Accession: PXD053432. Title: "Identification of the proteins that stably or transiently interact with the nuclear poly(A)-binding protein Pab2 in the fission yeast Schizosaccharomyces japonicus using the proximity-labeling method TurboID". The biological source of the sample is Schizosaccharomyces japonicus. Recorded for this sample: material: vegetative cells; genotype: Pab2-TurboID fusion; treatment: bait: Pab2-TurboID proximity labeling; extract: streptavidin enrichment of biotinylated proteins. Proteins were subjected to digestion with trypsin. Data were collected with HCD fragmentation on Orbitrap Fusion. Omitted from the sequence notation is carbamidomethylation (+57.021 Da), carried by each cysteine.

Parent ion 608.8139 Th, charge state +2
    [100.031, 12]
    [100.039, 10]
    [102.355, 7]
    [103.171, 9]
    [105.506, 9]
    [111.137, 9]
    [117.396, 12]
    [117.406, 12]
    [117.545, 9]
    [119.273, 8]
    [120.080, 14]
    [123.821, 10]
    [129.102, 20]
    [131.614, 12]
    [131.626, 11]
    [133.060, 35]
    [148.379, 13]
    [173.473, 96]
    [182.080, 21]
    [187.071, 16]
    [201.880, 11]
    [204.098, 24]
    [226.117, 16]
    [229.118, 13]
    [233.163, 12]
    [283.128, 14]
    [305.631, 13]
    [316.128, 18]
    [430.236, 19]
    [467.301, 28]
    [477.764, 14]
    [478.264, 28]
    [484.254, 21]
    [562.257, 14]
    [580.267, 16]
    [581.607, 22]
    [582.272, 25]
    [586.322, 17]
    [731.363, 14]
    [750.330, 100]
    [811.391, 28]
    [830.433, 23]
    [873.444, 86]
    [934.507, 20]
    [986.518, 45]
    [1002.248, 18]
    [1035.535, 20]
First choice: KLPQPPEGSTY
Conf.: good, 90%
Competing matches: -
Chemical formula: C55H85N13O18; Theoretical neutral mass: 1215.6136 Da; Mass error: -0.3 ppm; Matched intensity: 22%; Bond coverage: 3 of 10; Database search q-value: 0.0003; Organism: Schizosaccharomyces japonicus; Measured neutral mass: 1215.613 Da; Order not fixed by the main ion series: K1-Q4, P5-S9
Annotated peaks: 182.08: y(1); 283.13: y(2); 750.33: y(7); 467.30: b(4); 934.51: b(9); 1035.54: b(10); 830.43: b(8)-17